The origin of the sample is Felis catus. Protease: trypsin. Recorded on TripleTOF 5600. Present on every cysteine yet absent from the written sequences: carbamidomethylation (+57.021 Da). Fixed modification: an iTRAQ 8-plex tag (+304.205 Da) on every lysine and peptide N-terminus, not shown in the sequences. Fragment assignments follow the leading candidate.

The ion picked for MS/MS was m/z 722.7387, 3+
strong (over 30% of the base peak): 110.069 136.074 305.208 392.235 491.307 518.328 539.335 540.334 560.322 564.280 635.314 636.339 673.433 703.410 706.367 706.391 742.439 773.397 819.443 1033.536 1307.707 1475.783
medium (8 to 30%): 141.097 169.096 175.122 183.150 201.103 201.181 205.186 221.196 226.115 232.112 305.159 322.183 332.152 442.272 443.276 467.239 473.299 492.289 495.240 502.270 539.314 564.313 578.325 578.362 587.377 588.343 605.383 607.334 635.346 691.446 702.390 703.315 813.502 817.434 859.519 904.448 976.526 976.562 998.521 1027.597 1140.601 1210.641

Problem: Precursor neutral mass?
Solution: 2165.194 Da, which is the difference m/z − 1.00728 multiplied by 3.

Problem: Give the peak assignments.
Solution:
ion	m/z
y2 +FR	322.18
y4 +VA	492.29
y5 +L	605.38
y6 +H	742.44
y8 +YA	976.53
y10 +AY	1210.64
y11 +P	1307.71
y13 +PA	1475.78
b2 +SV	491.31
b6	859.52
b8 +PA	1027.60
y2-NH3	305.16
y5-NH3	588.34
b2-H2O	473.30
internal PAYYAH	703.32
imm(H)	110.07
imm(Y)	136.07

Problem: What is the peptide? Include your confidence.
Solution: SVSIPAPAYYAHLVAFR
Assignment confidence: confident, 99%

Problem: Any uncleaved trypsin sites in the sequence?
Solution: None were missed.